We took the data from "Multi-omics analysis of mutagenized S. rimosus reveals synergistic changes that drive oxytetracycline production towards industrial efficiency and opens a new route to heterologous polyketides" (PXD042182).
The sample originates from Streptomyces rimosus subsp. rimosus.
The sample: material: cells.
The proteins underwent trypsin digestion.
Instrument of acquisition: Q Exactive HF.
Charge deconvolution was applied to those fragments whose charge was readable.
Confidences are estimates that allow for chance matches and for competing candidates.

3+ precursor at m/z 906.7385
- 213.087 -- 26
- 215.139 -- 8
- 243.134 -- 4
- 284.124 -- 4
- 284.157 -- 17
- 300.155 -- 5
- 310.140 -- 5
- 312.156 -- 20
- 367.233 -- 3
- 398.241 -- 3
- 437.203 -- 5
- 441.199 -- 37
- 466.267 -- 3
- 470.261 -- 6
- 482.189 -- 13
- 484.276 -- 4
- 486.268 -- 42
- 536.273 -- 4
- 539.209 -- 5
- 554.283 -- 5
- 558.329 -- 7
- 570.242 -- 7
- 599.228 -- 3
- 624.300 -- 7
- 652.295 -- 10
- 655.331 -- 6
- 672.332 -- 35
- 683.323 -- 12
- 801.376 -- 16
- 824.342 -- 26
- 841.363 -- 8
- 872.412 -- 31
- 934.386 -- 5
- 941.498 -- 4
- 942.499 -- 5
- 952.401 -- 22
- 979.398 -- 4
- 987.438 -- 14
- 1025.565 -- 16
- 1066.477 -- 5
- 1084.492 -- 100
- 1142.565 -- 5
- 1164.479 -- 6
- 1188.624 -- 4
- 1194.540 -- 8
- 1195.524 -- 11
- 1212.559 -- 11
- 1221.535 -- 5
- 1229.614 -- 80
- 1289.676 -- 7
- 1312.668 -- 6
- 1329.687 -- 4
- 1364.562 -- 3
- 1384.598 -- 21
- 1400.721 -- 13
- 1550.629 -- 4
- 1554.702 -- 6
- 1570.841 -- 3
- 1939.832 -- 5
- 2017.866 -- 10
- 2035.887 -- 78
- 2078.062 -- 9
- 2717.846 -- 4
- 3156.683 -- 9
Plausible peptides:
  ELPDVEPPDGDGIGDQPDAEGEPVDR: 99%
Mods: none
Calculated mass: 2717.1940 Da
Share of listed intensity explained: 63%
Bond coverage: 13 of 25
Fragment matches: {"486.27": "y4", "672.33": "y6", "801.38": "y7", "872.41": "y8", "987.44": "y9", "1084.49": "y10", "1212.56": "y11", "1384.60": "y13", "1554.70": "y15", "2035.89": "y20", "243.13": "b2", "554.28": "b5", "683.32": "b6", "1221.54": "b12", "1066.48": "y10-H2O", "1194.54": "y11-H2O", "1195.52": "y11-NH3", "2017.87": "y20-H2O", "437.20": "b4-H2O", "536.27": "b5-H2O", "215.14": "a2", "655.33": "a6", "213.09": "int. PD", "284.12": "int. PDA", "310.14": "int. PPD", "312.16": "int. PDV", "441.20": "int. PDVE", "482.19": "int. PPDGD", "539.21": "int. PPDGDG", "599.23": "int. PDAEGE"}